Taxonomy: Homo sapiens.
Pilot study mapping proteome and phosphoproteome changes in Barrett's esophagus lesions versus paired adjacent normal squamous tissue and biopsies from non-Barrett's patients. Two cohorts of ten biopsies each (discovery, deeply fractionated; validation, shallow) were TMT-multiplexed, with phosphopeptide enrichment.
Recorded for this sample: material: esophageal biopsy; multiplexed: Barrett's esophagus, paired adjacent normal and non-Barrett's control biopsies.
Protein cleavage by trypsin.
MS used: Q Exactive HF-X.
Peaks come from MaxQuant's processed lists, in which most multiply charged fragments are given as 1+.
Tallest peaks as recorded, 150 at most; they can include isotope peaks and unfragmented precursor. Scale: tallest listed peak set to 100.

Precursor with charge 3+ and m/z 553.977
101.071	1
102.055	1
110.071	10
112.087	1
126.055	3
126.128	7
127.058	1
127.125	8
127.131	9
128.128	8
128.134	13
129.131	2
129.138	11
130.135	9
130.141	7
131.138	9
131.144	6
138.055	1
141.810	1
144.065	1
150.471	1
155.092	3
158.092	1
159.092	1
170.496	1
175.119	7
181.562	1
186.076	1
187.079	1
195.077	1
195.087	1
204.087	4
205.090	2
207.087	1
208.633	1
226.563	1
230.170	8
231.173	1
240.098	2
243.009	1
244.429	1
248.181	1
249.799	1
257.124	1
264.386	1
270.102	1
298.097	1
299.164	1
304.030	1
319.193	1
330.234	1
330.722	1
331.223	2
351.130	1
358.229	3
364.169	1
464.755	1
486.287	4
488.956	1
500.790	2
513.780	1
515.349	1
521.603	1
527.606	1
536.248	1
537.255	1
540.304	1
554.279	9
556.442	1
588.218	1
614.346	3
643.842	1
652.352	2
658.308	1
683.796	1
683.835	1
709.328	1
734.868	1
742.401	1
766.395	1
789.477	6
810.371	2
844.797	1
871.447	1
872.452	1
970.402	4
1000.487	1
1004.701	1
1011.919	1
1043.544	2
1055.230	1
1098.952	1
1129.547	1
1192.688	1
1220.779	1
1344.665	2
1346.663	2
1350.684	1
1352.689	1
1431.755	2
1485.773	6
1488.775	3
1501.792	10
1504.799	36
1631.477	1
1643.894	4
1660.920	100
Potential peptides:
#1 (+229.16)-QQQQEEQK(+229.16)R (0.90)
Elemental formula: C63[13C]8H120N20[15N]2O23
Calculated monoisotopic mass: 1658.9106 Da
Share of listed intensity explained: 34%
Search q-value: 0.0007
Source protein: GRB10-interacting GYF protein 1 (GIGYF1, O75420)
Neutral mass: 1658.909 Da
Order not fixed by the main ion series: Q7-K8
Matched peaks: 101.071 = imm Q, 102.055 = imm E, 112.087 = imm R-NH3, 126.128 = reporter, 127.125 = reporter, 127.131 = reporter, 128.128 = reporter, 128.134 = reporter, 129.131 = reporter, 129.138 = reporter, 130.135 = reporter, 130.141 = reporter, 131.138 = reporter, 131.144 = reporter, 158.092 = y1-NH3, 175.119 = y1, 230.170 = tag ion, 231.173 = tag ion+i, 330.234 = a1, 330.722 = y3^2, 358.229 = b1, 486.287 = b2, 515.349 = y2-NH3, 614.346 = b3, 742.401 = b4, 789.477 = y4, 871.447 = b5, 1000.487 = b6